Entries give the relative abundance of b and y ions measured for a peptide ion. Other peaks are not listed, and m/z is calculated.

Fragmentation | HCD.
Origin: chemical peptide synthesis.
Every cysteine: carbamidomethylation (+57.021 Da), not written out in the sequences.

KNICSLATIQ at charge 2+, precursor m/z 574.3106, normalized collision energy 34
147.076 100 y1
260.160 20 y2
356.229 5 b3
358.692 2 b6 2+
361.208 1 y3
444.734 4 b8 2+
501.276 2 b9 2+
516.260 3 b4
603.292 6 b5
716.376 11 b6
787.413 11 b7
888.461 18 b8
1001.545 6 b9

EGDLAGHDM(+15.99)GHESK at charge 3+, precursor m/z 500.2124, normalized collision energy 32
147.113 9 y1
187.071 2 b2
234.145 31 y2
250.627 2 y4 2+
302.098 3 b3
363.187 9 y3
478.698 29 y8 2+
500.246 9 y4
507.209 60 y9 2+
542.727 100 y10 2+
557.268 6 y5
599.269 13 y11 2+
656.783 12 y12 2+
685.294 7 y13 2+
704.303 7 y6
819.330 16 y7
956.389 3 y8

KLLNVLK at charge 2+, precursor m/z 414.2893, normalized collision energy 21
147.113 35 y1
242.186 9 b2
260.197 10 y2
355.270 3 b3
359.265 2 y3
469.313 2 b4
473.308 8 y4
568.382 20 b5
586.392 69 y5
681.466 34 b6
699.476 100 y6

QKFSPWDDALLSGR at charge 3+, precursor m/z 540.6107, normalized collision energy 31
175.119 10 y1
216.632 2 y4 2+
232.140 8 y2
273.174 3 y5 2+
294.661 1 b5 2+
319.172 51 y3
387.700 2 b6 2+
404.229 3 b3
432.257 100 y4
445.214 2 b7 2+
491.261 4 b4
502.727 8 b8 2+
516.759 1 y9 2+
538.246 8 b9 2+
545.341 59 y5
565.285 7 y10 2+
588.314 3 b5
616.378 22 y6
731.405 27 y7
746.383 2 y13 2+
774.393 2 b6
846.432 29 y8
889.420 2 b7
1004.447 2 b8
1032.511 3 y9
1075.484 7 b9
1129.564 1 y10
1188.568 2 b10

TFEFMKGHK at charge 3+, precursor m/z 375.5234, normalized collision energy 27
147.113 22 y1
235.148 2 y4 2+
249.123 100 b2
284.172 8 y2
300.668 5 y5 2+
341.193 33 y3
374.202 30 y6 2+
378.166 6 b3
438.723 41 y7 2+
469.288 25 y4
489.729 1 b8 2+
512.258 67 y8 2+
525.234 2 b4
600.329 32 y5
747.397 40 y6
876.440 8 y7

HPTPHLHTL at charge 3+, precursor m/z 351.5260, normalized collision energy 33
132.102 19 y1
233.150 16 y2
235.119 100 b2
285.643 13 b5 2+
310.679 5 y5 2+
336.167 27 b3
342.185 5 b6 2+
359.206 6 y6 2+
370.208 31 y3
410.714 3 b7 2+
433.219 14 b4
483.293 6 y4
570.278 15 b5
620.352 8 y5
683.362 16 b6
717.404 9 y6

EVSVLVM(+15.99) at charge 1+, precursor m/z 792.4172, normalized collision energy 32
166.053 100 y1
229.118 27 b2
265.122 94 y2
316.150 33 b3
378.206 38 y3
415.219 45 b4
477.274 7 y4
528.303 35 b5
564.306 2 y5
627.371 2 b6

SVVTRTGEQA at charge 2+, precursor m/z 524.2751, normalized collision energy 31
187.108 56 b2
218.114 4 y2
286.176 7 b3
431.225 10 y8 2+
479.751 3 b9 2+
543.325 9 b5
661.326 12 y6
762.374 50 y7
830.437 19 b8
861.442 100 y8
958.495 2 b9

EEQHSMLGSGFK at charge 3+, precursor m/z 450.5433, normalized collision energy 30
147.113 24 y1
219.621 4 y4 2+
294.181 12 y2
304.674 2 y6 2+
351.203 19 y3
438.235 18 y4
482.239 6 y9 2+
495.256 100 y5
608.340 36 y6
610.790 2 y11 2+
611.242 2 b5
739.381 4 y7
742.282 2 b6
826.413 8 y8

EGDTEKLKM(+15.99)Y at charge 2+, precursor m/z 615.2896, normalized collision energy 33
182.081 100 y1
187.071 14 b2
302.098 12 b3
329.117 93 y2
457.212 40 y3
464.744 22 y7 2+
522.258 14 y8 2+
524.753 52 b9 2+
532.189 21 b5
550.768 27 y9 2+
570.296 25 y4
660.284 15 b6
698.391 38 y5
773.368 55 b7
827.433 27 y6
901.463 52 b8
928.481 22 y7
1048.498 14 b9

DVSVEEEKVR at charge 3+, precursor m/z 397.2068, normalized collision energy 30
175.119 41 y1
215.103 17 b2
266.166 2 y4 2+
274.187 12 y2
302.135 7 b3
395.209 20 y6 2+
402.282 19 y3
444.743 30 y7 2+
488.259 44 y8 2+
531.325 29 y4
660.367 49 y5
789.410 100 y6
888.479 11 y7